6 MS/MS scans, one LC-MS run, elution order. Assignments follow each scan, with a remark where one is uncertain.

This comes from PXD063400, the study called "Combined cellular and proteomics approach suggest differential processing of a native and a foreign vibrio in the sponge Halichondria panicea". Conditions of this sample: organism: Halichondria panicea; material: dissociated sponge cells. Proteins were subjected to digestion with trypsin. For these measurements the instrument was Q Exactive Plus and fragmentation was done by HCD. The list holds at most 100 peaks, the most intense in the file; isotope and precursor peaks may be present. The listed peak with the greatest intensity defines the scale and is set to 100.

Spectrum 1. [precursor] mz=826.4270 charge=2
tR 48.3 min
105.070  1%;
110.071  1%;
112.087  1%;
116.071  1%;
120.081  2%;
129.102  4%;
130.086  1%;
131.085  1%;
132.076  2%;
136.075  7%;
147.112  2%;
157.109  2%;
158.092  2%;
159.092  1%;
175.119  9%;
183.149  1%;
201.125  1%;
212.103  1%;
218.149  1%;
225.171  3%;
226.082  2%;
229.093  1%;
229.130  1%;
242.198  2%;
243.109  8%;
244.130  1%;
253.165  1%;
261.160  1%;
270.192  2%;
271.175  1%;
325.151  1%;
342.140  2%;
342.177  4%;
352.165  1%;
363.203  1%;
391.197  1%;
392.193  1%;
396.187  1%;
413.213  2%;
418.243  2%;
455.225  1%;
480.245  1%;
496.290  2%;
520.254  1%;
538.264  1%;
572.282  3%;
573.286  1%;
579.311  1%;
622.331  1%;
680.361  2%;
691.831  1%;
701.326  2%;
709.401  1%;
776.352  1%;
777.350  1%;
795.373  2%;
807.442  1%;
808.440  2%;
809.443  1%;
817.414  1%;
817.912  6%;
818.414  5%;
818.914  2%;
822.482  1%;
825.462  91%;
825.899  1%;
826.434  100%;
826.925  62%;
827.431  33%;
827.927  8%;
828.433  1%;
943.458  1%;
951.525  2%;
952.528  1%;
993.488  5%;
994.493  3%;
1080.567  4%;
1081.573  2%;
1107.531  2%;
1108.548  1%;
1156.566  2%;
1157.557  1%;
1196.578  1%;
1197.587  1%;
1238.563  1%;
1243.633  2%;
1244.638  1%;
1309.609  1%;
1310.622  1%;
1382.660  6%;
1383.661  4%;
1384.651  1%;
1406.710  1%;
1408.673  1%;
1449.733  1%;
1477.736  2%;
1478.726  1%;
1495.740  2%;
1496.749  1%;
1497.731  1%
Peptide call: NQVAMNAKN(deam)TVFDAK (prob. 55%); alternatively NQVAMNAKNTVFDAK picked at isotope +1 (prob. 25%); alternatively NQVAMN(deam)AKNTVFDAK (prob. 5%)
What each peak is, assuming the first:
147.112	y1
218.149	y2
480.245	y4
579.311	y5
680.361	y6
243.109	b2
342.177	b3
413.213	b4
129.102	y1-H2O
130.086	y1-NH3
201.125	y2-NH3
226.082	b2-NH3
325.151	b3-NH3
396.187	b4-NH3
120.081	immonium F

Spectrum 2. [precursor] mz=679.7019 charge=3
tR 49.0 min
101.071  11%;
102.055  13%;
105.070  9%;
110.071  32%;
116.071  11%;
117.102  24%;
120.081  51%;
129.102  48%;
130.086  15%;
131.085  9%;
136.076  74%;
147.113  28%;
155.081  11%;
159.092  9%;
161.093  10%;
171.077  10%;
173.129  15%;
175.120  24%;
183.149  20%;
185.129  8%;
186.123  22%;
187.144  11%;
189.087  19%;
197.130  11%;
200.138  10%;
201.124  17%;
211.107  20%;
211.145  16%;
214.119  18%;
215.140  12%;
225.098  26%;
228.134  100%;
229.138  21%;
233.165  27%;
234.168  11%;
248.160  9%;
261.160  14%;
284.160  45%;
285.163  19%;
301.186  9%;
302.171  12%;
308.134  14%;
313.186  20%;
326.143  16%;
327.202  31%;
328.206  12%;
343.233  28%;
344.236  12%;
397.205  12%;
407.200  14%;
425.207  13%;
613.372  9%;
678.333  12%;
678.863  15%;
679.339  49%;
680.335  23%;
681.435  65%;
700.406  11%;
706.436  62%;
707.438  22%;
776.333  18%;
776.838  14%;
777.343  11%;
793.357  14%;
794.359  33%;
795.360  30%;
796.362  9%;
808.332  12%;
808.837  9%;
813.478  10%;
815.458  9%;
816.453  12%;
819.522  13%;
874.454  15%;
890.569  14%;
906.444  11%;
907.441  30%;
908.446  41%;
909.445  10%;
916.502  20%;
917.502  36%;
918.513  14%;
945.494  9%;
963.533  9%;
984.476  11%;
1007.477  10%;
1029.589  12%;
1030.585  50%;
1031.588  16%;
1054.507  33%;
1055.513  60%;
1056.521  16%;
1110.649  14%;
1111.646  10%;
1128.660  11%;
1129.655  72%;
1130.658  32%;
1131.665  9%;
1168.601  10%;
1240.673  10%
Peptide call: SHTVPIYEGYALPHAILR (prob. 99%)
Intensity explained: 18%
Peptide ends: one end was not made by the enzyme
What each peak is:
175.120	y1
706.436	y6
819.522	y7
890.569	y8
1110.649	y10
225.098	b2
326.143	b3
425.207	b4
984.476	b9
308.134	b3-H2O
407.200	b4-H2O
102.055	immonium E
110.071	immonium H
136.076	immonium Y
707.438	y6 M+1
1111.646	y10 M+1

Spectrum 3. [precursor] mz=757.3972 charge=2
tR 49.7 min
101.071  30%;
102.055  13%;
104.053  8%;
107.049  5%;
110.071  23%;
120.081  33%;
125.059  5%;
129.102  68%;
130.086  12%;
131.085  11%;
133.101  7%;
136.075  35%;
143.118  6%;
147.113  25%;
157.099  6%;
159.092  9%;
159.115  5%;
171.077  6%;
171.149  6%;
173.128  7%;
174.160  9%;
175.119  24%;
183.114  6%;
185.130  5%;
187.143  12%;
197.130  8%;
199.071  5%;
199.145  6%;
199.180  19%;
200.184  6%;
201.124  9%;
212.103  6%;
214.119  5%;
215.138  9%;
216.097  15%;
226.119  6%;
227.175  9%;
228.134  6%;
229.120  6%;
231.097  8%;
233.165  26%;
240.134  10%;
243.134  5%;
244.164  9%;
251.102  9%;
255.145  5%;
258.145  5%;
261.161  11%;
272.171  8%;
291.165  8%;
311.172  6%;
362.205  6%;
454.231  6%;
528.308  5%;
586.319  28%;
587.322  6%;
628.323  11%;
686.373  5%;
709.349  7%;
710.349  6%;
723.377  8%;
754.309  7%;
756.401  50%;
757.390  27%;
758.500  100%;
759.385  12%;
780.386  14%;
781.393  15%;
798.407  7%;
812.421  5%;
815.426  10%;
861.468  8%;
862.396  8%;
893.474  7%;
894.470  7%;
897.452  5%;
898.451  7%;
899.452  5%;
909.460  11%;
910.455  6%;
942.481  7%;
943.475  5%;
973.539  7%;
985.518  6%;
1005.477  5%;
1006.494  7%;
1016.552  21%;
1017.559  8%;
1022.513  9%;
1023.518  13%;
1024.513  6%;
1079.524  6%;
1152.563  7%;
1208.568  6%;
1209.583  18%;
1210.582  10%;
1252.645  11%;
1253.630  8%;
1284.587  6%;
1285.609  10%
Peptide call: FITEIWHPNIDK picked at isotope +1 (prob. 80%)
What each peak is:
147.113	y1
586.319	y5
723.377	y6
909.460	y7
1252.645	y10
261.161	b2
362.205	b3
129.102	y1-H2O
130.086	y1-NH3
233.165	a2
102.055	immonium E
110.071	immonium H
120.081	immonium F
159.092	immonium W
587.322	y5 M+1
910.455	y7 M+1

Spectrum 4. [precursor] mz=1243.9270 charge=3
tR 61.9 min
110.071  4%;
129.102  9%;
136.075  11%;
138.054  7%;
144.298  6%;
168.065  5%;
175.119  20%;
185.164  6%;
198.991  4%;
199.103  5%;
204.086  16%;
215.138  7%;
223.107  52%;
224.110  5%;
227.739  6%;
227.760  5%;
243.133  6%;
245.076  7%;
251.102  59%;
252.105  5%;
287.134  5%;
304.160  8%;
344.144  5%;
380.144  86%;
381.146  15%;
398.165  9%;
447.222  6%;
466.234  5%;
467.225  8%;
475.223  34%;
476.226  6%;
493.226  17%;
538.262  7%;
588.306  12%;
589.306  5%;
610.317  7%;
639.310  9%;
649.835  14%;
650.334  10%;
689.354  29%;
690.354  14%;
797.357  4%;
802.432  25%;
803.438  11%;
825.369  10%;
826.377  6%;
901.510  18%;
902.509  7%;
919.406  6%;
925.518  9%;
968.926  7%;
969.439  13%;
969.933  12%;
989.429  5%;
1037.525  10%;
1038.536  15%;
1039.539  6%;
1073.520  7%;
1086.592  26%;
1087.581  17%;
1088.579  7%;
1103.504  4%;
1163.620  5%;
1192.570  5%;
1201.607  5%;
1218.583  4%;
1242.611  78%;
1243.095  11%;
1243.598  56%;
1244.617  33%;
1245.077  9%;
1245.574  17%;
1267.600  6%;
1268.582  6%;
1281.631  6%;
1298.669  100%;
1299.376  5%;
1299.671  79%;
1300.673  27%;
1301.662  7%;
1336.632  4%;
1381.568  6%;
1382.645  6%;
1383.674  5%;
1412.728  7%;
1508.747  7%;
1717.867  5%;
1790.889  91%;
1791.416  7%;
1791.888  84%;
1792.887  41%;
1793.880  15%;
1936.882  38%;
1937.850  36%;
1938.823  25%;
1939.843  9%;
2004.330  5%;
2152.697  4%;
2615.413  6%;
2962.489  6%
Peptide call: LDFEQEM(ox)ATAAASTSLEKSYELPDGQVITIGNER (prob. 90%)
Intensity explained: 51%
Peptide ends: one end was not made by the enzyme
What each peak is:
175.119	y1
304.160	y2
475.223	y4
588.306	y5
689.354	y6
802.432	y7
901.510	y8
1086.592	y10
1201.607	y11
1298.669	y12
649.835	y12++
1790.889	y16
1381.568	b13
287.134	y2-NH3
1281.631	y12-NH3
380.144	int(SYE)
398.165	int(PDGQ)
493.226	int(SYEL)
610.317	int(PDGQVI)
136.075	immonium Y
381.146	int(SYE) M+1
476.226	y4 M+1
589.306	y5 M+1
650.334	y12++ M+1
690.354	y6 M+1
803.438	y7 M+1
902.509	y8 M+1
1299.671	y12 M+1
1300.673	y12 M+2
1791.888	y16 M+1
1792.887	y16 M+2
1793.880	y16 M+3

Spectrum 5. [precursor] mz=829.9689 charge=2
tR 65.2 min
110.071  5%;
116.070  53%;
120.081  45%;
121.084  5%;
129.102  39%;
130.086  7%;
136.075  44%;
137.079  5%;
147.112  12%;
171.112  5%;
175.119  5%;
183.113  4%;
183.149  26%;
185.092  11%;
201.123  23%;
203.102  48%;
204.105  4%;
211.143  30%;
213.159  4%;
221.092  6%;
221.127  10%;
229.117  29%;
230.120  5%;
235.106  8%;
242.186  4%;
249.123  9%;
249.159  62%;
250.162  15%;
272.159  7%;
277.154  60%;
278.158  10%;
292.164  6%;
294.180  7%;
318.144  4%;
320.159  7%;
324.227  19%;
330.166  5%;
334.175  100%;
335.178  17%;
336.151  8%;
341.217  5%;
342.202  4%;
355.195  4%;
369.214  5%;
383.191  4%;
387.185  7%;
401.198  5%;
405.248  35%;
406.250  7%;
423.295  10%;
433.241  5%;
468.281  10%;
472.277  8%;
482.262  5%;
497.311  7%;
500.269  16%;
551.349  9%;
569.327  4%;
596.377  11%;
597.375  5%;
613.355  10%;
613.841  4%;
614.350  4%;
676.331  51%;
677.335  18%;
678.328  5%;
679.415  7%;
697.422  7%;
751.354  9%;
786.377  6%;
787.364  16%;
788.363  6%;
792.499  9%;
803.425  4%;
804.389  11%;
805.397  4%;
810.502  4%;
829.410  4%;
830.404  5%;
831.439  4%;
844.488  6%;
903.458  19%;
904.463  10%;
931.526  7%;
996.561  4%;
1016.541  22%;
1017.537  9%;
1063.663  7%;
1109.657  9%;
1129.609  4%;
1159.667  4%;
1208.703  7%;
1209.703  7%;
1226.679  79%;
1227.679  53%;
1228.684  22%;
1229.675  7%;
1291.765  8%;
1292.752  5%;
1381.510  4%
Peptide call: VETGIIKPGMVVTFAP (prob. 15%); alternatively VETGIIKPGMVTVFAP (prob. 15%)
What each peak is, assuming the first:
116.070	y1
334.175	y3
229.117	b2
330.166	b3
387.185	b4
500.269	b5
613.355	b6
482.262	b5-H2O
201.123	a2
472.277	a5
272.159	int(TGI)
320.159	int(TFA)
120.081	immonium F
121.084	immonium F M+1
230.120	b2 M+1
335.178	y3 M+1

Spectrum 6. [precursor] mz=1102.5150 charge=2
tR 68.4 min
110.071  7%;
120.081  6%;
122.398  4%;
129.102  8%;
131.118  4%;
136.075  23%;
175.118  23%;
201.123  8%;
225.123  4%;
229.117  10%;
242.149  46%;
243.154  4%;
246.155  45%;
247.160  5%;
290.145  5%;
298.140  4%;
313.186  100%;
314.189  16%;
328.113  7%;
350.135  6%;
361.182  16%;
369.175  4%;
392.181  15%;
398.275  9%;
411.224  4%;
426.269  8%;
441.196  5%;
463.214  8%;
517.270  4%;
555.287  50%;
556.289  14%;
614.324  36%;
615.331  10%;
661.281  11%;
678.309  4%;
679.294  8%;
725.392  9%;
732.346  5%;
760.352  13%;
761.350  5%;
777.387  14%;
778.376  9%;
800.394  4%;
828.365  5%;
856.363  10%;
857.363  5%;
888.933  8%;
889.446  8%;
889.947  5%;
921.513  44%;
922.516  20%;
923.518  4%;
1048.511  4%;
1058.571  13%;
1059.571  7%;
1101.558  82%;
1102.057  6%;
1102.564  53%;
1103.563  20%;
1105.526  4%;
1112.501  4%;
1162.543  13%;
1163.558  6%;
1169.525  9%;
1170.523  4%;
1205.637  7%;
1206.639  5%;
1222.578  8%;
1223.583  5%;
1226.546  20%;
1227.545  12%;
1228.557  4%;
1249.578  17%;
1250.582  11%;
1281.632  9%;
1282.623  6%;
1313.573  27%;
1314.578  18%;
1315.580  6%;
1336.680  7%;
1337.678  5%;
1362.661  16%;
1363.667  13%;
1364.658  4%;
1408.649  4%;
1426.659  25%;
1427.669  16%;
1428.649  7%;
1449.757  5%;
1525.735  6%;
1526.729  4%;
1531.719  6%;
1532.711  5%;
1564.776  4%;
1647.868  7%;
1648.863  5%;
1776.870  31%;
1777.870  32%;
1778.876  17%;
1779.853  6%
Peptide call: DLYAN(deam)TALSGGTTM(ox)YPGIADR (prob. 35%); alternatively DLYANTALSGGTTM(ox)YPGIADR picked at isotope +1 (prob. 5%)
What each peak is, assuming the first:
175.118	y1
290.145	y2
361.182	y3
1525.735	y15
229.117	b2
392.181	b3
463.214	b4
679.294	b6
661.281	b6-H2O
1249.578	b13-NH3
201.123	a2
136.075	immonium Y
1250.582	b13-NH3 M+1
1526.729	y15 M+1